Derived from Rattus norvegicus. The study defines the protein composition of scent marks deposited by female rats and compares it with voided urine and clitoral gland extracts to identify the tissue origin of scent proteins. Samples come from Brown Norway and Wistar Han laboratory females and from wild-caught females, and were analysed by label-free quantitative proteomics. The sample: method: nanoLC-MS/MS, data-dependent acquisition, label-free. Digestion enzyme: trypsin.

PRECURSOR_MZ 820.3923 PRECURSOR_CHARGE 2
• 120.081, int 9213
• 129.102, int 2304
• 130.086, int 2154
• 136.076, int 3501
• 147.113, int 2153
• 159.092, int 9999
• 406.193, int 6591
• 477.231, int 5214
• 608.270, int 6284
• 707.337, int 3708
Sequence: LNGDWFSIVMASD(+57.02)K
Est. probability: 0.40
Ions assigned:
- 159.092: immonium W
- 120.081: immonium F
- 406.193: y3
- 608.270: y5
- 477.231: y4
- 707.337: y6
- 129.102: y1-H2O
- 130.086: y1-NH3
- 147.113: y1